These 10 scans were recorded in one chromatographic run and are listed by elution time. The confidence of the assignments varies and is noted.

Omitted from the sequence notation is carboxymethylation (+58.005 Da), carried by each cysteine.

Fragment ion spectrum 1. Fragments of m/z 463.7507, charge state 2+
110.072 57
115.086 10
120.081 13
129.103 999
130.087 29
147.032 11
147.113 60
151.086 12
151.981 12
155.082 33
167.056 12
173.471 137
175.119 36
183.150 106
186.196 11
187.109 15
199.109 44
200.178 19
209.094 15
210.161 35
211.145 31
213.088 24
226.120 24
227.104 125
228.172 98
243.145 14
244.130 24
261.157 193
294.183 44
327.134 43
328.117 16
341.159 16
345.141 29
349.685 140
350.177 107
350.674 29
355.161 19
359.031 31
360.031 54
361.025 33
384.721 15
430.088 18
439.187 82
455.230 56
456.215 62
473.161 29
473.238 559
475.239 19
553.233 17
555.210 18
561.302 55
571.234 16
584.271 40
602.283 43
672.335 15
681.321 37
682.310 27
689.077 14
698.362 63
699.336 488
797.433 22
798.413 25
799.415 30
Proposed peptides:
  KVPEPDNK (almost certain)
From protein: DNA topoisomerase 1 (TOP1, P11387)
Precursor neutral mass: 925.487 Da
Residues whose order the peaks leave open: P5-D6
Assignments:
129.103 y1-H2O
473.238 y4
699.336 y6
261.157 y2
227.104 internal-PE
350.177 y6++
228.172 b2
439.187 internal-PEPD
456.215 y4-NH3
147.113 y1
455.230 y4-H2O
199.109 internal-PE-CO
602.283 y5
327.134 internal-PDN
584.271 y5-H2O
681.321 y6-H2O
210.161 b2-H2O
211.145 b2-NH3
130.087 y1-NH3
682.310 y6-NH3
798.413 y7
213.088 internal-PD
244.130 y2-NH3
200.178 a2
209.094 internal-PE-H2O
243.145 y2-H2O

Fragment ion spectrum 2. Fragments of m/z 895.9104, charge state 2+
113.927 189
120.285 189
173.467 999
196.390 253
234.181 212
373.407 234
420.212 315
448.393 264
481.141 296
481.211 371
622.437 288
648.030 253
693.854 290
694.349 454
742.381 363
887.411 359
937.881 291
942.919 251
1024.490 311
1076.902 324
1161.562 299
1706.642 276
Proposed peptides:
  ATCAPQHGAPGPGPADASK (highly likely)
From protein: Filamin-A (FLNA, P21333)
Precursor neutral mass: 1789.806 Da
Residues whose order the peaks leave open: A1-A4, P5-Q6, G8-G11, P12-A15, D16-K19
Assignments:
742.381 y8
887.411 p-NH3++
420.212 y4
1024.490 y12
1161.562 y13
693.854 y15++

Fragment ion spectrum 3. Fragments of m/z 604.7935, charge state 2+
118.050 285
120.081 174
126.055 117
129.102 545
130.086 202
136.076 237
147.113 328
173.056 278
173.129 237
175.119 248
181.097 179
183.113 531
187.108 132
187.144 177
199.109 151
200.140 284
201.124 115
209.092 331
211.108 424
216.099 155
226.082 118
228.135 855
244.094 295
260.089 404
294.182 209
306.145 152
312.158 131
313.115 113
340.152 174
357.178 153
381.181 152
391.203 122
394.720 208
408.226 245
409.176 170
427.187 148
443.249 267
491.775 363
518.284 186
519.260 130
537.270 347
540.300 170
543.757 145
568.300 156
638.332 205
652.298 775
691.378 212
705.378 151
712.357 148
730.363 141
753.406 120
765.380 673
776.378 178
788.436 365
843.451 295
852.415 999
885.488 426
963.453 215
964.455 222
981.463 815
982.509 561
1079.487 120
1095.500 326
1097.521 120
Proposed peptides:
  LNESLDENFK (almost certain)
From protein: BAR/IMD domain-containing adapter protein 2-like 1 (BAIAP2L1, Q9UHR4)
Precursor neutral mass: 1207.572 Da
Residues whose order the peaks leave open: none
Assignments:
852.415 y7
228.135 b2
981.463 y8
652.298 y5
765.380 y6
129.102 y1-H2O
183.113 internal-SL-H2O
211.108 b2-NH3
537.270 y4
147.113 y1
1095.500 y9
244.094 internal-NE
200.140 a2
408.226 y3
173.129 internal-SL-CO
964.455 y8-H2O isotope
963.453 y8-H2O
294.182 y2
130.086 y1-NH3
120.081 immonium F
340.152 b3-NH3
216.099 internal-NE-CO
357.178 b3
427.187 b4-NH3
519.260 y4-H2O
391.203 y3-NH3
226.082 internal-NE-H2O
201.124 internal-SL

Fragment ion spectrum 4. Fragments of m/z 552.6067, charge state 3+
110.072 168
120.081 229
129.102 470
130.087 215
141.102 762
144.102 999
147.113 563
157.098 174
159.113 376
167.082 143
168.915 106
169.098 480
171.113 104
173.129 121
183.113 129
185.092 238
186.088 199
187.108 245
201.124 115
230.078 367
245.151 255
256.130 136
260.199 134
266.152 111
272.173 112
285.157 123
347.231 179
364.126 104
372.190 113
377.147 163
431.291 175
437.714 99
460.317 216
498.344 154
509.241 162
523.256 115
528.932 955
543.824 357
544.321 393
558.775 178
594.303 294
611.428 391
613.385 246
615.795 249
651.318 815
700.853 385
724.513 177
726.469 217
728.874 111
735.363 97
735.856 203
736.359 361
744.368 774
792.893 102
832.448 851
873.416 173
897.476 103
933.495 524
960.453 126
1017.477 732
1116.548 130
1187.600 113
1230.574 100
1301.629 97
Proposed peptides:
  APSVANVGSHCDLSLK (almost certain)
From protein: Filamin-A (FLNA, P21333)
Precursor neutral mass: 1654.798 Da
Residues whose order the peaks leave open: C11-D12
Assignments:
528.932 y15+++
651.318 y12++
744.368 y14++
141.102 a2
1017.477 y9
147.113 y1
169.098 b2
129.102 y1-H2O
700.853 y13++
159.113 internal-SV-CO
736.359 y6
615.795 y11++
187.108 internal-SV
185.092 internal-PS
460.317 y4
130.087 y1-NH3
735.856 y14-NH3++
186.088 internal-AN
347.231 y3
558.775 y10++
157.098 internal-VG
873.416 y7
110.072 immonium H
509.241 y9++
167.082 internal-PS-H2O
256.130 b3
260.199 y2
1116.548 y10
183.113 internal-LS-H2O
960.453 y8
285.157 internal-VAN
173.129 internal-LS-CO
523.256 b6-NH3
201.124 internal-LS
372.190 internal-SVAN
171.113 internal-VA
792.893 y15++
1230.574 y11
1301.629 y12
735.363 y14-H2O++

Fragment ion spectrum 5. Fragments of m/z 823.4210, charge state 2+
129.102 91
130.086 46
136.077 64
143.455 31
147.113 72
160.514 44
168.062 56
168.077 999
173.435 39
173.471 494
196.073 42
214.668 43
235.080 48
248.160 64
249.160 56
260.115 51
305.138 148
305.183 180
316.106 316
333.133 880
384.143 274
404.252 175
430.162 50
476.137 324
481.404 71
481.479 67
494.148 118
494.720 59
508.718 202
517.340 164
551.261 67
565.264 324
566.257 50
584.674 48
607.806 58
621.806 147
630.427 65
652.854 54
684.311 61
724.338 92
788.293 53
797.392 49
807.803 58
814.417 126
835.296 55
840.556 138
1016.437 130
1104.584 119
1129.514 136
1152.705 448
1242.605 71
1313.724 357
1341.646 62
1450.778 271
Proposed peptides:
  DEETGLCLLPLKEK (highly likely)
From protein: Desmoplakin (DSP, P15924)
Precursor neutral mass: 1644.827 Da
Residues whose order the peaks leave open: D1-C7, L8-P10, K12-E13
Assignments:
404.252 y3
517.340 y4
840.556 y7
1129.514 b10
814.417 p-H2O++
129.102 y1-H2O
147.113 y1
1242.605 b11
130.086 y1-NH3

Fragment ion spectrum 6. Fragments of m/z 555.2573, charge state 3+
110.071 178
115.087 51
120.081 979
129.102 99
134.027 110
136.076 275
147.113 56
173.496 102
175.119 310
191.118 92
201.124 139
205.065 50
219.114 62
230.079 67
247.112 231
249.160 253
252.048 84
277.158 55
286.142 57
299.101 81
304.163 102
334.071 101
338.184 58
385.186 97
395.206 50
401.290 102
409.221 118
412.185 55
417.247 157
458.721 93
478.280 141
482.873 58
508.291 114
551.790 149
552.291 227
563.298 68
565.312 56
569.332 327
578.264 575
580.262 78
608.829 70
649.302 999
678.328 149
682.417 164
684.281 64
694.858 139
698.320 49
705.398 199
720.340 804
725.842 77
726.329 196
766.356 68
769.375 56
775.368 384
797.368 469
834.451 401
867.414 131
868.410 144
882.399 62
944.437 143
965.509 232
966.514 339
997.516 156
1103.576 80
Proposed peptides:
  LSHAVGCAFAACLER (almost certain)
Precursor neutral mass: 1662.750 Da
Residues whose order the peaks leave open: L1-S2
Assignments:
649.302 y5
120.081 immonium F
720.340 y6
578.264 y4
797.368 b8
175.119 y1
726.329 b7
110.071 immonium H
417.247 y3
868.410 y7 isotope
944.437 b9
201.124 b2
867.414 y7
409.221 b4
508.291 b5
304.163 y2
191.118 internal-AF-CO
219.114 internal-AF
338.184 b3
769.375 a8
565.312 b6
395.206 internal-SHAV

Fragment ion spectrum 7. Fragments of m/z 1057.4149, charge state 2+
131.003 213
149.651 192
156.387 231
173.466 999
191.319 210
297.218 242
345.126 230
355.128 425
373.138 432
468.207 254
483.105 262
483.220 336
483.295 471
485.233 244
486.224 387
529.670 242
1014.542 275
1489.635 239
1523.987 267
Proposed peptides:
  EDQLLCTDCYSNEYSSK (about even)
Precursor neutral mass: 2112.815 Da
Assignments:
373.138 b3
355.128 b3-H2O
486.224 b4
468.207 b4-H2O

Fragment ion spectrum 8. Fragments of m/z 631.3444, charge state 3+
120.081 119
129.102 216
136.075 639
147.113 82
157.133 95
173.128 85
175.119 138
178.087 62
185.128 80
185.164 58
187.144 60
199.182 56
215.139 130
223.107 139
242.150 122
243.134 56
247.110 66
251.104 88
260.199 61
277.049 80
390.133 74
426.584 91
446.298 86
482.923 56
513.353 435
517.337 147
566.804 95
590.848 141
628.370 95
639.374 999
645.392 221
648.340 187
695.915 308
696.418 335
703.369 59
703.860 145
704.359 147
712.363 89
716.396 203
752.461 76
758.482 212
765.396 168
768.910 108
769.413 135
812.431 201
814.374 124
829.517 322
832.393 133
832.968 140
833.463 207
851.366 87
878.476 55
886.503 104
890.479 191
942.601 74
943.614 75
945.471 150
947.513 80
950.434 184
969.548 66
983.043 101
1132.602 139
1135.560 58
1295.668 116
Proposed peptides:
  LKDFGECVIALQASVIK (almost certain)
From protein: Tyrosine-protein kinase BAZ1B (BAZ1B, Q9UIG0)
Precursor neutral mass: 1891.011 Da
Residues whose order the peaks leave open: L1-C7, S14-V15
Assignments:
829.517 y8
645.392 y6
129.102 y1-H2O
758.482 y7
950.434 b8
517.337 y5
215.139 y4-NH3++
120.081 immonium F
628.370 y6-NH3
851.366 b7
446.298 y4
147.113 y1
942.601 y9
260.199 y2

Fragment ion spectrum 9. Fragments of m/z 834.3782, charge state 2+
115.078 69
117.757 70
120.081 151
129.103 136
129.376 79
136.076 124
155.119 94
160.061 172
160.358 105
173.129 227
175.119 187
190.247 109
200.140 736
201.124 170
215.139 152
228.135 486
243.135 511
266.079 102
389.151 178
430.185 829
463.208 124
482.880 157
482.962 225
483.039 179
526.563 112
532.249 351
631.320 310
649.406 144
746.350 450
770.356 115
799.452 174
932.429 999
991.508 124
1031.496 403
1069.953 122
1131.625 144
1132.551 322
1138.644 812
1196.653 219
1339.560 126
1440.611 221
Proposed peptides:
  NICFTVWDVGGQDR (almost certain)
From protein: ADP-ribosylation factor 4 (ARF4, P18085)
Precursor neutral mass: 1666.742 Da
Residues whose order the peaks leave open: N1-I2, G10-D13
Assignments:
932.429 y8
200.140 a2
228.135 b2
746.350 y7
1031.496 y9
532.249 y5
1132.551 y10
631.320 y6
173.129 internal-TV-CO
1440.611 y12
175.119 y1
389.151 b3
201.124 internal-TV
120.081 immonium F

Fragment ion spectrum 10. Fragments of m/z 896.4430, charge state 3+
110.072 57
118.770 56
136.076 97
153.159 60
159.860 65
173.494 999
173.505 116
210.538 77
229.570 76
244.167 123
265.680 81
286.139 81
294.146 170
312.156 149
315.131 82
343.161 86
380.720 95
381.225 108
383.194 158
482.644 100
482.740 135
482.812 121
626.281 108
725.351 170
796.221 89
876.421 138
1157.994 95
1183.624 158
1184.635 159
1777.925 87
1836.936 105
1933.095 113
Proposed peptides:
  (pyro)-QTVADQVLVGSYCVFSNQGGLVHPK (highly likely)
From protein: Eukaryotic translation initiation factor 6 (EIF6, P56537)
Precursor neutral mass: 2686.307 Da
Residues whose order the peaks leave open: Q1-V3, D5-Q6, L8-V14, F15-V22, P24-K25
Assignments:
294.146 b3-H2O
725.351 b7
1184.635 y11 isotope
1183.624 y11
383.194 b4
312.156 b3
244.167 y2
626.281 b6
381.225 y3
136.076 immonium Y
343.161 internal-DQV
315.131 internal-ADQ
286.139 internal-VAD
110.072 immonium H

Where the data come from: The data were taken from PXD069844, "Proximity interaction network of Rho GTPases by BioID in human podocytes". The sample was prepared from Homo sapiens. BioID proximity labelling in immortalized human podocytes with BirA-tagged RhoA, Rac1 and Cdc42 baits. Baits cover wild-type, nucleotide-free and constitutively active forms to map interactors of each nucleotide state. Doxycycline-induced BirA-Rho GTPase, 50 uM biotin 16 h, RIPA lysis, streptavidin pulldown, gel stacking band, trypsin digestion, nanoLC 3 h gradient, Orbitrap Fusion HCD, Mascot search. Experimental condition: material: immortalized podocytes, streptavidin pulldown; treatment: BioID bait Rac1; genotype: wild type. Cleavage enzyme: trypsin. The spectra were recorded on Orbitrap Fusion.